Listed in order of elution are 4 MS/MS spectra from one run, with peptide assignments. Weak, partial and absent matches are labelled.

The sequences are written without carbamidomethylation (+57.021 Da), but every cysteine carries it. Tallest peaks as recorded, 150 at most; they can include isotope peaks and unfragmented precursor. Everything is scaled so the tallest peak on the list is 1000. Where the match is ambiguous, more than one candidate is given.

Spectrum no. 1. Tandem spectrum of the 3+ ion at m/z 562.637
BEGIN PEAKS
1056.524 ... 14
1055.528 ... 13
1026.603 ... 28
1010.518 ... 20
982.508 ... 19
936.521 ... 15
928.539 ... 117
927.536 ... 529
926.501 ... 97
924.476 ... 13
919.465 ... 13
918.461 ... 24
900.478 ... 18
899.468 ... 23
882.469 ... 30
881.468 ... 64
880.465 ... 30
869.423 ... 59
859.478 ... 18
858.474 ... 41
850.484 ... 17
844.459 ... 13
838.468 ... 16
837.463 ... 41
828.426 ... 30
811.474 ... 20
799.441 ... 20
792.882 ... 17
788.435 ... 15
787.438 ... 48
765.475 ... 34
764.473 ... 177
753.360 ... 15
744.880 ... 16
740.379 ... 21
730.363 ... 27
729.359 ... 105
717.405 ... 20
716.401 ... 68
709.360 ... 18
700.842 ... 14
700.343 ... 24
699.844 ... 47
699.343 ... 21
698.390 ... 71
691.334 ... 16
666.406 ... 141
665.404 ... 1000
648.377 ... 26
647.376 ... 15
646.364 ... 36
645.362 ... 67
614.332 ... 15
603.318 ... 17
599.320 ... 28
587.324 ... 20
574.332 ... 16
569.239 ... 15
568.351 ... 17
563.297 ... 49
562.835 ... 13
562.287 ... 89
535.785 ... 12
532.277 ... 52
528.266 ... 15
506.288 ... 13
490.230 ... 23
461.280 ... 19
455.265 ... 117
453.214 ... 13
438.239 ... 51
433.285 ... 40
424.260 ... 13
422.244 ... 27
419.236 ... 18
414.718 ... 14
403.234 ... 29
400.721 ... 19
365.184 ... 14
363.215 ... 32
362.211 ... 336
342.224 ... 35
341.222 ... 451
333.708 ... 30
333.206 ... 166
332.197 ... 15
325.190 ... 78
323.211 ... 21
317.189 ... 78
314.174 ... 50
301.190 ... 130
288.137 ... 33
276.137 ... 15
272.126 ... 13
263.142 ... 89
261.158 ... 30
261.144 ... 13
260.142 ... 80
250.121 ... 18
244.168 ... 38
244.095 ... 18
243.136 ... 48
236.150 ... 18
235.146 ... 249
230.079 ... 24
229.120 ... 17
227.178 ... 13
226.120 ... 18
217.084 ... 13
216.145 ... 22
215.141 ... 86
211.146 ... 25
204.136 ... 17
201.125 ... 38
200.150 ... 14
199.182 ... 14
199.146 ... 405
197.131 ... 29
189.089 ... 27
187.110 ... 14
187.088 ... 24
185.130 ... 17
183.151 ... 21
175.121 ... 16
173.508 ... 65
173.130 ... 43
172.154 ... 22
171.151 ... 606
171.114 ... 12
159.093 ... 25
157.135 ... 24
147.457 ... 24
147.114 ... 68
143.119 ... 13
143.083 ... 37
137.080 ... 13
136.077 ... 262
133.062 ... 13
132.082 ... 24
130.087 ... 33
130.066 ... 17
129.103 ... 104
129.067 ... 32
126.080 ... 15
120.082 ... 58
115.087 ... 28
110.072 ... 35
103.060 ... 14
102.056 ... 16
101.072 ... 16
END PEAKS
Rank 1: KNVSGQDVAAALEANAK 0.90
Backbone bonds with an ion: 10 of 16
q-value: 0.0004
Observed mass: 1684.889 Da
Marked peaks:
729.359: b7
129.103: y1-H2O
325.190: b3-NH3
698.390: y7-H2O
147.114: y1
716.401: y7
645.362: y6
532.277: y5
787.438: y8
858.474: y9
201.125: y2-NH3
646.364: y6 isotope
130.087: y1-NH3
828.426: b8
403.234: y4
730.363: b7 isotope
899.468: b9
717.405: y7 isotope
900.478: b9 isotope
226.120: b2-NH3
859.478: y9 isotope
101.072: imm. Q
102.056: imm. E
614.332: b6
332.197: y3
788.435: y8 isotope
365.184: b7++
414.718: b8++

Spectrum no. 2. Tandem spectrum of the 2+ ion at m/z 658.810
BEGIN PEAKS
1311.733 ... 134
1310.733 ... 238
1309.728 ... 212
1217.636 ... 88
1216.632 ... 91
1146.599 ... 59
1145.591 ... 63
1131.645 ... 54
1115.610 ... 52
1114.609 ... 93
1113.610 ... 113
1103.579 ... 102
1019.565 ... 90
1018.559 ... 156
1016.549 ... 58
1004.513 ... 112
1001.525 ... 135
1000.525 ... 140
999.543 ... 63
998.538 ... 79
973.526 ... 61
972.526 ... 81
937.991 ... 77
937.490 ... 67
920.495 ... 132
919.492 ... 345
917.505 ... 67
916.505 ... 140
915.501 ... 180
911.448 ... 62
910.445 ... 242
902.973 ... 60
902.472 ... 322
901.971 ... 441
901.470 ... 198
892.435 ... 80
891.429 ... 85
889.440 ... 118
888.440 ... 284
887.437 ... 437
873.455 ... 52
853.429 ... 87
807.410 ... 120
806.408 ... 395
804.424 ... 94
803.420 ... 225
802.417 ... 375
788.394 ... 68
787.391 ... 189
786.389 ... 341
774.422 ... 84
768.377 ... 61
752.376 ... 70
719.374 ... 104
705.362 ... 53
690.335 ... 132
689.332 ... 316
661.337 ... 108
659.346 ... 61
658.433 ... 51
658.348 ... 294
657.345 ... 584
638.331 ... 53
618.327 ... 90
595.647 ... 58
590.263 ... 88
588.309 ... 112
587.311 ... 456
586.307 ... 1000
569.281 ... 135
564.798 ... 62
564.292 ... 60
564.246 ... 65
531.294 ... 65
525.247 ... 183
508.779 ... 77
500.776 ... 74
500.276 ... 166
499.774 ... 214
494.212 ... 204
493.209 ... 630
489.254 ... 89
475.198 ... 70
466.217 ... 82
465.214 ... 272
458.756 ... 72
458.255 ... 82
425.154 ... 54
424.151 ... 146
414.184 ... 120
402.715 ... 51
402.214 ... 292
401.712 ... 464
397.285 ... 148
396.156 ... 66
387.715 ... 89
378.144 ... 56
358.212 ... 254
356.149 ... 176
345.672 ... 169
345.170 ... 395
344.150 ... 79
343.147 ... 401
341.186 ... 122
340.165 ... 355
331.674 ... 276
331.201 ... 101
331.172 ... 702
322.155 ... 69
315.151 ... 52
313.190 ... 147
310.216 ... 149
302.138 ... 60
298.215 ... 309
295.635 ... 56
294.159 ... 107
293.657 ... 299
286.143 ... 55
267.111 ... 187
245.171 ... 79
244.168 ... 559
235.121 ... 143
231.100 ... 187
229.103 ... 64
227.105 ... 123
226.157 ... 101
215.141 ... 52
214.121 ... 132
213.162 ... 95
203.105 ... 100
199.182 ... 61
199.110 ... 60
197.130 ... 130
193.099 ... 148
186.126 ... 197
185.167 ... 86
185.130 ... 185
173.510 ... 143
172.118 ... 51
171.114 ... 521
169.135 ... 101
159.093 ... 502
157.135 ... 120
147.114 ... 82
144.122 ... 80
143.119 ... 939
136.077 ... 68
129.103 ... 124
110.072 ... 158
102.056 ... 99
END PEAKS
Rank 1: GYWGTNLGQPHS 0.80
Observed mass: 1315.605 Da
Marked peaks:
159.093: imm. W
340.165: y3
910.445: y9
525.247: y5
110.072: imm. H
193.099: a2
853.429: y8
752.376: y7
322.155: y3-H2O
136.077: imm. Y
911.448: y9 isotope
638.331: y6

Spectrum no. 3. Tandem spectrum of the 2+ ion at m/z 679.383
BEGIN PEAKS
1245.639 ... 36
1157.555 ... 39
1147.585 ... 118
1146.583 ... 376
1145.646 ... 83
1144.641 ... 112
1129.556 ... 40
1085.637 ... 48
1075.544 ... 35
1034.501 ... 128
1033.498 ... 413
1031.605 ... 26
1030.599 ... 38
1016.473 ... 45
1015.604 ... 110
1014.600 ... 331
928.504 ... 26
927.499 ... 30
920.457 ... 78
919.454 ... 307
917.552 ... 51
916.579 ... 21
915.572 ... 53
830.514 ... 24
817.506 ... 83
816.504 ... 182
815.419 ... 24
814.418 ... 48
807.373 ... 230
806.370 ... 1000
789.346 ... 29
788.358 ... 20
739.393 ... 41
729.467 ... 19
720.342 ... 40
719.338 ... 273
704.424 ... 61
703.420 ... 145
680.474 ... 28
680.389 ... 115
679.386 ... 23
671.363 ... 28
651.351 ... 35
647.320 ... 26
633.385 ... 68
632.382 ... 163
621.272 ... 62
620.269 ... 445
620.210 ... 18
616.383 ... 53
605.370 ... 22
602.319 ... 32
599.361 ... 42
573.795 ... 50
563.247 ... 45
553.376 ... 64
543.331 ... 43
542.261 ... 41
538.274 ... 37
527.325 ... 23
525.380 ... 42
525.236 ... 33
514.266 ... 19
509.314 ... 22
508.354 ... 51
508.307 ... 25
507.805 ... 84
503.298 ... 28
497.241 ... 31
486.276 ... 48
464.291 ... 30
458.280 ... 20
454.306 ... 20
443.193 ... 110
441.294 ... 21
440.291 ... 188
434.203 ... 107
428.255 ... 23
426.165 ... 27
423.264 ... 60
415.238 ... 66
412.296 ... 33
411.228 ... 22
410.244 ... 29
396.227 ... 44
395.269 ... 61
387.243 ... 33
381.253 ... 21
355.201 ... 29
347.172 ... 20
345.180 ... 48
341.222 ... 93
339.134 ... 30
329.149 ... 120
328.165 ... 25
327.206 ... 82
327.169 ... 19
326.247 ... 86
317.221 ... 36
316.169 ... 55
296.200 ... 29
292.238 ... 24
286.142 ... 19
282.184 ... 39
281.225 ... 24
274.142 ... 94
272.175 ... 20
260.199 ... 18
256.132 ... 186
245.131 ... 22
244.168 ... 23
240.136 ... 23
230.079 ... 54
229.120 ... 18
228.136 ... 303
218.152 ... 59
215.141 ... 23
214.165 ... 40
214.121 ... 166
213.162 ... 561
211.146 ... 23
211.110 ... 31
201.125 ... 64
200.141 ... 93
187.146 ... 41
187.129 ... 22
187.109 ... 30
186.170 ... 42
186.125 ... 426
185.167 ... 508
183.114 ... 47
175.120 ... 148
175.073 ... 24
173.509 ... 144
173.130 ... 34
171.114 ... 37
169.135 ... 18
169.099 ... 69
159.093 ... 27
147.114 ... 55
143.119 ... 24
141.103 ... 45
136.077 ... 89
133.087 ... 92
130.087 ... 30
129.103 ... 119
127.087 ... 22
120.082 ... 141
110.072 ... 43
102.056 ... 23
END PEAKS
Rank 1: NVNDVIAPAFVKA 0.99
Backbone bonds with an ion: 9 of 12
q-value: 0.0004
Observed mass: 1356.751 Da
Marked peaks:
186.125: a2
816.504: y8
214.121: b2
632.382: y6
703.420: y7
120.082: imm. F
1144.641: y11
443.193: b4
200.141: y2-H2O
1145.646: y11 isotope
817.506: y8 isotope
633.385: y6 isotope
201.125: y2-NH3
704.424: y7 isotope
218.152: y2
915.572: y9
542.261: b5
1030.599: y10
317.221: y3
525.236: b5-NH3
464.291: y4
426.165: b4-NH3
1031.605: y10 isotope
328.165: b3
679.386: prec++
187.129: a2 isotope
916.579: y9 isotope
514.266: a5

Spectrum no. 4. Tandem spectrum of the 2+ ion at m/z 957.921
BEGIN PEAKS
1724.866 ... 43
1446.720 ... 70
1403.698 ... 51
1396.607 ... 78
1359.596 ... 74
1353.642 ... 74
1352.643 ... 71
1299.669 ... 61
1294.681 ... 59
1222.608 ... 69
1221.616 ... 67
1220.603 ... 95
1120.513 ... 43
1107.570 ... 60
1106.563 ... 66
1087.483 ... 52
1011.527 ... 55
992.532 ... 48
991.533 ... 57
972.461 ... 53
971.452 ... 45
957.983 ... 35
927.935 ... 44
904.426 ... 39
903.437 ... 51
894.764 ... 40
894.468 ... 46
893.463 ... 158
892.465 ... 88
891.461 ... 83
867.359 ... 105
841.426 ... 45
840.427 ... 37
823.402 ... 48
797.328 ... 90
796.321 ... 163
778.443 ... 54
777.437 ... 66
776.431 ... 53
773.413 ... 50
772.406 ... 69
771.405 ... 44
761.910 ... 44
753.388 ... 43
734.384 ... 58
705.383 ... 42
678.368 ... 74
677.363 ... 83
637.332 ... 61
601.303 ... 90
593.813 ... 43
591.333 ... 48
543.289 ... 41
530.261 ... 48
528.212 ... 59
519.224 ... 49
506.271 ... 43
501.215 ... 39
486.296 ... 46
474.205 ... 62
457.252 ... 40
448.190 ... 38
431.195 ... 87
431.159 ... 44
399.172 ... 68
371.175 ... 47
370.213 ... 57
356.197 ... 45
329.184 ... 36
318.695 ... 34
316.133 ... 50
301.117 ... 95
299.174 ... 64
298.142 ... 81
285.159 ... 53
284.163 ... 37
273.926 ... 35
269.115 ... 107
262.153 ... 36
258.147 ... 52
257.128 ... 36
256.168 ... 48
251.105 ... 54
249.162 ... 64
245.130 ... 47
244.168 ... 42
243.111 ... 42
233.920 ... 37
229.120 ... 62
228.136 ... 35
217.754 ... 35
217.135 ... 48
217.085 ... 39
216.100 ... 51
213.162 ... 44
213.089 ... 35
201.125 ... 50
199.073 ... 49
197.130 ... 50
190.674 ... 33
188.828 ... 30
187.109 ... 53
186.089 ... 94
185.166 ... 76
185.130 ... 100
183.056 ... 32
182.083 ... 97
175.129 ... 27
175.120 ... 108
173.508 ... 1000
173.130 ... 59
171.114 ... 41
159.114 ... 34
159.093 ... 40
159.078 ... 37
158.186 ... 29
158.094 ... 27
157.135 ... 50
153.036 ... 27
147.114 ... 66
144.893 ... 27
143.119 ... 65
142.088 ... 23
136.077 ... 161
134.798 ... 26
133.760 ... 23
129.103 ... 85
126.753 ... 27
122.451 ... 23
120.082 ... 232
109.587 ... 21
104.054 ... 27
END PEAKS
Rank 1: GQDFAPAFDVAPDWESY 0.99
Backbone bonds with an ion: 8 of 16
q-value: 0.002
Observed mass: 1913.827 Da
Marked peaks:
120.082: imm. F
796.321: y6
136.077: imm. Y
269.115: y2
867.359: y7
182.083: y1
301.117: b3
186.089: b2
797.328: y6 isotope
1396.607: y12
251.105: y2-H2O
519.224: b5
431.159: b4-NH3
159.093: imm. W
501.215: b5-H2O
448.190: b4
158.094: a2

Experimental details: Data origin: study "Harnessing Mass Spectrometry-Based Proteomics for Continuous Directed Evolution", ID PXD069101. Derived from Saccharomyces cerevisiae. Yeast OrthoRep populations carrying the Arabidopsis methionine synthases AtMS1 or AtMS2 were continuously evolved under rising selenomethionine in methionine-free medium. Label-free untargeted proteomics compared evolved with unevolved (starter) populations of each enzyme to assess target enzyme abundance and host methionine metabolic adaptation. Protease for the digest: trypsin. Fragmentation technique: HCD.